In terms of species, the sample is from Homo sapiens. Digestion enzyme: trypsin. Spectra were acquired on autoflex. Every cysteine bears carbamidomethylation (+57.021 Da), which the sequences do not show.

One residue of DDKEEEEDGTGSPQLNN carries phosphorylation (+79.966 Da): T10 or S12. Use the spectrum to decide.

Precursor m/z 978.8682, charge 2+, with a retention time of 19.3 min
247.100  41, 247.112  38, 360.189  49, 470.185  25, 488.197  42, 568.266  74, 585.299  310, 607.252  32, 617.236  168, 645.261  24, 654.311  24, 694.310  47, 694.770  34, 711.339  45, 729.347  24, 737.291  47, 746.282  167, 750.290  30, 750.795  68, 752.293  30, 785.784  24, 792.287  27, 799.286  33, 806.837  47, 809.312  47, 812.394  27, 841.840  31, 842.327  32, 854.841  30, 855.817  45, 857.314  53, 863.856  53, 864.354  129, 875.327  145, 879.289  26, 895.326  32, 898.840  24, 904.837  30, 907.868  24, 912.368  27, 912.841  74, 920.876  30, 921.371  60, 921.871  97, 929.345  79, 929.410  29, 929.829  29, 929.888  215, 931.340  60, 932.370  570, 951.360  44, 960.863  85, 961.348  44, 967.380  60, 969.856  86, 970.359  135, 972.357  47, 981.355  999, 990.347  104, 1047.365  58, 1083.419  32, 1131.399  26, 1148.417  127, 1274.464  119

The modification sits at S12, so the peptide is DDKEEEEDGTGS[Phospho]PQLNN. Localization to S12 is in line with y6 at 752.293, y7 at 809.312 and b10 at 1148.417; localization to T10 is not.

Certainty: secure, 99%
Annotation: 247.100 y2; 360.189 y3; 585.299 y5; 752.293 y6; 809.312 y7; 967.380 y9; 863.856 y15²⁺; 921.371 y16²⁺; 488.197 b4; 617.236 b5; 746.282 b6; 875.327 b7; 990.347 b8; 1047.365 b9; 1148.417 b10; 799.286 b14²⁺; 855.817 b15²⁺; 912.841 b16²⁺; 568.266 y5-NH3; 654.311 y6-H3PO4; 711.339 y7-H3PO4; 792.287 y7-NH3; 812.394 y8-H3PO4; 854.841 y15-H2O²⁺; 912.368 y16-H2O²⁺; 470.185 b4-H2O; 857.314 b7-H2O; 972.357 b8-H2O; 1131.399 b10-NH3; 1274.464 b12-H3PO4; 750.290 b14-H3PO4²⁺; 806.837 b15-H3PO4²⁺; 929.888 precursor-H3PO4²⁺; 969.856 precursor-H2O²⁺; 970.359 precursor-NH3²⁺; 921.871 y16²⁺ M+1